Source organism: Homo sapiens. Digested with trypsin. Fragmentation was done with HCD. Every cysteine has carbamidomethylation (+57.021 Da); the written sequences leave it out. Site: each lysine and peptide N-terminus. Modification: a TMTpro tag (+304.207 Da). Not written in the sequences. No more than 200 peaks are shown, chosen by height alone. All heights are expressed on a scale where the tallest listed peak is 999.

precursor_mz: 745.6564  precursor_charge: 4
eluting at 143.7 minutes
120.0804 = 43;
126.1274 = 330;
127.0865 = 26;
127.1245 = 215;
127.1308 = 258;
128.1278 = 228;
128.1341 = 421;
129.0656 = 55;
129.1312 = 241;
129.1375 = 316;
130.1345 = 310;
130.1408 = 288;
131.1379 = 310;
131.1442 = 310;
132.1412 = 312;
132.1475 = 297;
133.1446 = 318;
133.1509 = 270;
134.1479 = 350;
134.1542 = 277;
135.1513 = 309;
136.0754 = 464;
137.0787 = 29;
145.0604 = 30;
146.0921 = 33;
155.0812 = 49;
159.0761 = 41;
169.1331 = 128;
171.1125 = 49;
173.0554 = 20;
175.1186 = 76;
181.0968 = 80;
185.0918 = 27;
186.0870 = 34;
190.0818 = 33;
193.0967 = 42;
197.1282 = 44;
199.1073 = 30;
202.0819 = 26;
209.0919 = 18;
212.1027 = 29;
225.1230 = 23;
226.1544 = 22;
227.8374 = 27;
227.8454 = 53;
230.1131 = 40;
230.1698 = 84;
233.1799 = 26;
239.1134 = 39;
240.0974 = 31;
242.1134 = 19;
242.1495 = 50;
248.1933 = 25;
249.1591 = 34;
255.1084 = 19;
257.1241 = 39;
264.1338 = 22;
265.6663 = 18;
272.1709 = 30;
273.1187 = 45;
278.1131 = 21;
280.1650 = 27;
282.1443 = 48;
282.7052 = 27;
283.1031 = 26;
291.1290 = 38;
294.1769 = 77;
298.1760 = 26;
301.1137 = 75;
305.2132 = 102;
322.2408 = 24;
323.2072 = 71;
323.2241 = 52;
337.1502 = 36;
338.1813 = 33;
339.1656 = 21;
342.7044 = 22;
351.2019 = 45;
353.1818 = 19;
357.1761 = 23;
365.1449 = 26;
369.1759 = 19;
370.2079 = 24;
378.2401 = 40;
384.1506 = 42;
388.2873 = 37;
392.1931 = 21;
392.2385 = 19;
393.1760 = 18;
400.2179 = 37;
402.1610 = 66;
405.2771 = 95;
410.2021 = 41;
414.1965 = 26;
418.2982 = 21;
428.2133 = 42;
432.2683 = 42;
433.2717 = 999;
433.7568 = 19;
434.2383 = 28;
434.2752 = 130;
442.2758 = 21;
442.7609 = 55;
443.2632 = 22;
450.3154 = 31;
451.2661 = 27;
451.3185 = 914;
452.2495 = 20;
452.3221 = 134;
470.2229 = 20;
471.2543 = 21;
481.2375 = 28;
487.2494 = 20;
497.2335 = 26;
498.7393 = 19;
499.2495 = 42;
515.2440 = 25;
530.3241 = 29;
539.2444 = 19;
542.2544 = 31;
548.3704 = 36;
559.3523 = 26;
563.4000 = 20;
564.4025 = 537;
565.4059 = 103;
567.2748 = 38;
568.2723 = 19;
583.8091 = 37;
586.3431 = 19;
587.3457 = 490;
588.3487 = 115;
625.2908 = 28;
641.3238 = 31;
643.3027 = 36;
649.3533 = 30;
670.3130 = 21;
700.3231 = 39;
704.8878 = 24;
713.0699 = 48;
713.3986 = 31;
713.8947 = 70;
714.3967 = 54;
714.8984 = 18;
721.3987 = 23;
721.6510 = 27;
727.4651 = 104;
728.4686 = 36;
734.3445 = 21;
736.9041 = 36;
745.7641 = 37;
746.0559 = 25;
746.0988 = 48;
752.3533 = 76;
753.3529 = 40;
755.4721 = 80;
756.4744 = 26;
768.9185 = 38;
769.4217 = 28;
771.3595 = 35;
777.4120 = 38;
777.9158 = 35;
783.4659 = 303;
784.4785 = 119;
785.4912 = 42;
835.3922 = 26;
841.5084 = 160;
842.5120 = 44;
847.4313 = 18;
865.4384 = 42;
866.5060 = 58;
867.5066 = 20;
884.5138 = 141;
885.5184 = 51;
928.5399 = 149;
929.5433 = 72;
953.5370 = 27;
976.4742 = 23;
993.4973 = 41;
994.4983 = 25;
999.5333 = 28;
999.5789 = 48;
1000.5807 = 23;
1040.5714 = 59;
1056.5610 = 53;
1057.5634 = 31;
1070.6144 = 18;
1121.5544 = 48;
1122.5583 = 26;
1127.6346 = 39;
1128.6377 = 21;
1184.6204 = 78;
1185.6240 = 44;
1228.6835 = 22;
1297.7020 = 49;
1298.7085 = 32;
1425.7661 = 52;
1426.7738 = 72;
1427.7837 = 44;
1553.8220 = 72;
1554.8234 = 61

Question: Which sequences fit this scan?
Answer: QPGPVTN(deam)GQLQQPTTGAASGGYIK (98%)

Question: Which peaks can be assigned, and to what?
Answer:
b1	433.27
y1	451.32
y2	564.40
b3	587.35
Y immonium	136.08
reporter ion	128.13
reporter ion	134.15
reporter ion	126.13
reporter ion	133.14
reporter ion	129.14
reporter ion	132.14
reporter ion	131.14
reporter ion	130.13
reporter ion	131.14
reporter ion	135.15
b5	783.47
reporter ion	132.15
reporter ion	130.14
reporter ion	134.15
reporter ion	133.15
reporter ion	127.13
reporter ion	129.13
reporter ion	128.13
reporter ion	127.12
y5	841.51
y6	928.54
b6	884.51
y1+i	452.32
b1+i	434.28
int. PV-CO	169.13
b3+i	588.35
y3	727.47
y2+i	565.41
cleaved tag	305.21
a1	405.28
a5	755.47
int. PT-H2O	181.10
b9	1184.62
int. N(deam)GQ	301.11
b12	1553.82
y6+i	929.54
y12	1426.77
y12^2	713.89
int. TN(deam)GQ	402.16
b12+i	1554.82
b6-H2O	866.51
int. GA	129.07
y12^2+i	714.40
b8	1056.56
b11	1425.77
b6+i	885.52
int. QL	242.15
b10	1297.70
int. PG	155.08
int. PT-CO	171.11
y7	999.58
int. PGPV	351.20
int. ASGG	273.12
b9+i	1185.62
y5+i	842.51
y12+i	1427.78
int. PV	197.13
int. QPTT	428.21
int. PTTGAA	499.25
int. TG	159.08
int. TGA	230.11
int. QQ	257.12
y9	1127.63
int. PGPVTN(deam)	567.27
y13-H2O^2	768.92
y3+i	728.47
int. GQ	186.09
b10+i	1298.71
b8+i	1057.56
int. PT	199.11
int. SG	145.06
int. TGA-H2O	212.10
b2	530.32
Y immonium+i	137.08
b7	999.53
y13-H2O^2+i	769.42
int. PVT-H2O	280.17
y2^2	282.71
int. SGG	202.08
a3	559.35
int. N(deam)GQL	414.20
int. SGGY	365.14
int. PG-CO	127.09
int. PVT	298.18
a5+i	756.47
int. QLQ	370.21
y12-H2O^2	704.89
int. PTTG	357.18
y7+i	1000.58
y10	1228.68
int. GGY	278.11
y9+i	1128.64
int. PGPVT	452.25
int. PVTN(deam)G	470.22
b6-H2O+i	867.51
int. N(deam)G	173.06
y12^2+2i	714.90
y8	1070.61

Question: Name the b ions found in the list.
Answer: b1, b2, b3, b5, b6, b7, b8, b9, b10, b11 and b12.

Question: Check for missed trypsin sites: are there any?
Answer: It has none.